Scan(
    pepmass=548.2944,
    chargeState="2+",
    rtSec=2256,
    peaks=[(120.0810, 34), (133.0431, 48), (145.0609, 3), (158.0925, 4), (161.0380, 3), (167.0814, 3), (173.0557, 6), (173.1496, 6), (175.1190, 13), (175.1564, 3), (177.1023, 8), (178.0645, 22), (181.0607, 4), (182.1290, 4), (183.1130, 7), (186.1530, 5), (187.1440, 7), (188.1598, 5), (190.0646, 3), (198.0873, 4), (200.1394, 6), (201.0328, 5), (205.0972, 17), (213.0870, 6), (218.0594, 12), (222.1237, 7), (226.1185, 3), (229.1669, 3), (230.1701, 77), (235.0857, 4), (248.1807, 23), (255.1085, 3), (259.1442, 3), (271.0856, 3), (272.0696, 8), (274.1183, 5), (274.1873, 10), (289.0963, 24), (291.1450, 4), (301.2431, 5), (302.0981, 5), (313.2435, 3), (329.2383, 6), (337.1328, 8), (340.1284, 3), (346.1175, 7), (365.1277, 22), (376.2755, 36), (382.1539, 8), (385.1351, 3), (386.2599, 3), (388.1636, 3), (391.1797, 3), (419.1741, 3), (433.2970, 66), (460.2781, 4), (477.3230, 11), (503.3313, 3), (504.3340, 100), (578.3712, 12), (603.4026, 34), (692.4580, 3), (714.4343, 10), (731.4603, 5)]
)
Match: FGC(cam)QVAGK(tmt) (prob. 0.99)
Modified residues: carbamidomethylation on C3 and a TMT 6/10/11-plex tag on K8; Elemental formula: C45[13C]4H79N12[15N]O13S; Precursor error: -0.3 ppm; Explained intensity: 66%; Bonds covered: 6 of 7; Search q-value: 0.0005; Observed mass: 1094.574 Da; Residues the ladder does not order: F1-G2
Fragment annotation:
imm. F 120.0810
imm. C(cam) 133.0431
a2 177.1023
internal GC(cam)-CO 190.0646
b2 205.0972
internal GC(cam) 218.0594
cleaved tag 230.1701
internal C(cam)Q 289.0963
a3 337.1328
internal GC(cam)Q 346.1175
b3 365.1277
y1 376.2755
internal C(cam)QV 388.1636
y2 433.2970
y3 504.3340
y4 603.4026
y5-NH3 714.4343
y5 731.4603

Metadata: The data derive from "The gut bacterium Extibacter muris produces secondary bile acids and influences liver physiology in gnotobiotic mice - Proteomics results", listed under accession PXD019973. This one is from Mus musculus. The sample: material: liver. The proteins were cleaved with trypsin. Data were collected on Q Exactive HF.